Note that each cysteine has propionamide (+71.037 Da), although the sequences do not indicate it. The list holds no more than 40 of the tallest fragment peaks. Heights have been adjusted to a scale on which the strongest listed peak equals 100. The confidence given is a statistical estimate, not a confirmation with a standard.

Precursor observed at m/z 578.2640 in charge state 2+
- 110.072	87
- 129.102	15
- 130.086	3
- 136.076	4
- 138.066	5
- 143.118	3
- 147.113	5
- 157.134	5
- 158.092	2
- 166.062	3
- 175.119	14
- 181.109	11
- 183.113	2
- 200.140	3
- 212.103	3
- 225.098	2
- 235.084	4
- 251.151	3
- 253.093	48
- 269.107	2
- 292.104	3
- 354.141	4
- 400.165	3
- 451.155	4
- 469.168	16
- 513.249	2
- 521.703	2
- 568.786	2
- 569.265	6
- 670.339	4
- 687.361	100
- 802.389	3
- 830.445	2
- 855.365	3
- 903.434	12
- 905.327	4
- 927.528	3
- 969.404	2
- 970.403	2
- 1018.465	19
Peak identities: {"687.361": "y6", "110.072": "H immonium", "253.093": "b2", "1018.465": "y9", "469.168": "b4", "175.119": "y1", "903.434": "y8", "569.265": "precursor-18(2+)", "451.155": "b4-18", "235.084": "b2-18", "670.339": "y6-17", "354.141": "b3", "802.389": "y7", "400.165": "int. PGCA", "225.098": "a2", "513.249": "int. PGCAI", "158.092": "y1-17"}
Proposed sequence: HDTDPGCAIR
Conf.: secure, 99%
Elemental formula: C46H74N16O17S | Monoisotopic mass: 1154.5139 Da | Precursor mass error: -0.4 ppm | Intensity explained: 78% | Backbone bonds with an ion: 5 of 9 | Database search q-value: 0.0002 | Precursor neutral mass: 1154.513 Da | Order not shown by the fragments: P5-I9

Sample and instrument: Cleaved with trypsin. Instrument for these spectra: Q Exactive.